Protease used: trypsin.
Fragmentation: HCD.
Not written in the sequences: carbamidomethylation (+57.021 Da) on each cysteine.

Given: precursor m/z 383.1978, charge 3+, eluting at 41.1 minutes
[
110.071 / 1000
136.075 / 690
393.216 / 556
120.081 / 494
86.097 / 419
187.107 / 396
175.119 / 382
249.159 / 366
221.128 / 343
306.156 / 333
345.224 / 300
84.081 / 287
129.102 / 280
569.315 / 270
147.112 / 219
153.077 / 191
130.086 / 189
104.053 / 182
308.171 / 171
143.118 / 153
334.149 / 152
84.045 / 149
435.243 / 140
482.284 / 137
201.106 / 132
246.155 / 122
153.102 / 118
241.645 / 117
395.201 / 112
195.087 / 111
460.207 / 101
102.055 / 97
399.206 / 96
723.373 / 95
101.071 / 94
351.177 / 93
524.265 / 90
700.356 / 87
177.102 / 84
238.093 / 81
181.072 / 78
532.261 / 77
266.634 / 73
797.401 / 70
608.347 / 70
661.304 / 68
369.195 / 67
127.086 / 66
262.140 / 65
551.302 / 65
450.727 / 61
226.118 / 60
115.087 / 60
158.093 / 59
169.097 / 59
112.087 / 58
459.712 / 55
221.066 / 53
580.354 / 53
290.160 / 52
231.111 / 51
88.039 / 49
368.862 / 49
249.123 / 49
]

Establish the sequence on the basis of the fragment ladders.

The precursor sits at m/z 383.1978 with charge 3+, so the neutral mass is 1146.572 Da.

y fragments, read from the C-terminus, starting with one water and one proton (19.018):
y1 175.119: +156.101 = R
y2 246.155: +71.036 = A
y3 345.224: +99.069 = V
y4 482.284: +137.060 = H
y5 569.315: +87.031 = S
y6 700.356: +131.041 = M
y7 797.401: +97.045 = P
MH+ minus the last y ion: 350.18 = an open gap

Here is the b series, read from the N-terminus and starting from a proton (1.007):
b1 181.072: +180.065 = H with the terminal +43.01
b2 238.093: +57.021 = G
b3 351.177: +113.084 = L/I

Matched peptide: [Carbamyl]-HGIPMSHVAR. Calculated mass: 1146.572 Da. Caveat: nothing in these steps tells L from I.

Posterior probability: 99%
Fragment annotation: 175.12 y1 +R | 246.16 y2 +A | 345.22 y3 +V | 482.28 y4 +H | 241.65 y4++ | 569.32 y5 +S | 700.36 y6 +M | 797.40 y7 +P | 399.21 y7++ | 181.07 b1 +[Carbamyl]-H | 238.09 b2 +G | 351.18 b3 +I | 158.09 y1-NH3 | 551.30 y5-H2O | 153.08 a1 | 308.17 HVA internal | 395.20 SHVA internal | 86.10 Imm-L/I | 104.05 Imm-M | 110.07 Imm-H | 112.09 Imm-R-NH3